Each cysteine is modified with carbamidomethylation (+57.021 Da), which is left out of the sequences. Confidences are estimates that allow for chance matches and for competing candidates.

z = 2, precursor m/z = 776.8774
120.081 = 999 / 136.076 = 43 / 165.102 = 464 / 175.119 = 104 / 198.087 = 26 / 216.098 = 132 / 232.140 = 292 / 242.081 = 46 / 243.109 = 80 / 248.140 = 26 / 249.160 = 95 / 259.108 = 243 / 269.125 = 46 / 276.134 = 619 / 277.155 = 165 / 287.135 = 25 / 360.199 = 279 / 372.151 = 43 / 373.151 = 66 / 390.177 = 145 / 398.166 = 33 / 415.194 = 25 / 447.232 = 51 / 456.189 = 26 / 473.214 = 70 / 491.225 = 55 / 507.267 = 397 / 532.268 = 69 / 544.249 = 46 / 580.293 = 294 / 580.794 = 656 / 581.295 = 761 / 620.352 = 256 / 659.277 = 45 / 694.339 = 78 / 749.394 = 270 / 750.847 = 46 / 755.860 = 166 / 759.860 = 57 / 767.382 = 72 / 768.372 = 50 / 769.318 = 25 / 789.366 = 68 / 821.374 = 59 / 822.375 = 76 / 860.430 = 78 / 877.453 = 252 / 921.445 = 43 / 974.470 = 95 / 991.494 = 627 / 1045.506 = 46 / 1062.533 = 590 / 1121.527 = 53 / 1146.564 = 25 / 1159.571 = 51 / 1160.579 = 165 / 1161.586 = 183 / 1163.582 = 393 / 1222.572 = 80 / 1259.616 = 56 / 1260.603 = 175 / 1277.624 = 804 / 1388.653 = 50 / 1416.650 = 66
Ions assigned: {"120.081": "F immonium", "1277.624": "y11", "991.494": "y8", "276.134": "b2", "1062.533": "y9", "507.267": "y4", "1163.582": "y10", "232.140": "y2", "360.199": "y3", "749.394": "y6", "620.352": "y5", "877.453": "y7", "259.108": "b2-NH3", "1260.603": "y11-NH3", "390.177": "b3", "216.098": "internal NT", "175.119": "y1", "974.470": "y8-NH3", "243.109": "internal QN", "694.339": "y12-H2O(2+)", "860.430": "y7-NH3", "473.214": "b4-H2O", "373.151": "b3-NH3", "1259.616": "y11-H2O", "491.225": "b4", "768.372": "p-NH3(2+)", "1388.653": "y12-NH3", "544.249": "b5-H2O", "1045.506": "y9-NH3", "269.125": "internal NTA-H2O", "659.277": "b6-NH3", "372.151": "internal NQE", "248.140": "a2", "198.087": "internal NT-H2O", "1146.564": "y10-NH3", "287.135": "internal NTA", "415.194": "internal QNTA"}
Assignment: FQNTANQELFQGR - 0.99
Modified residues: none | Monoisotopic mass: 1551.7430 Da | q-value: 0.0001 | Taxon: Synechocystis sp. | Stretches of unproven order: F1-Q2

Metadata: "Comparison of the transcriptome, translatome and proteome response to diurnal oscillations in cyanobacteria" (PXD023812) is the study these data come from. Source species: Synechocystis sp. PCC 6803 substr. GT-I. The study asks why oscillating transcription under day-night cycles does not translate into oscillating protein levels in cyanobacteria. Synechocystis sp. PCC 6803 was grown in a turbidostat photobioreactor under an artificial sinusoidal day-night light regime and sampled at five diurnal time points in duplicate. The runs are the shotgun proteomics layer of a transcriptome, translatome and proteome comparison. Recorded for this sample: strain: PCC 6803 substrain GT-I; material: cells; medium: BG-11; setting: turbidostat photobioreactor, artificial day-night light regime, 7% CO2. The peptides come from proteins digested with trypsin. Setup: Q Exactive HF, HCD.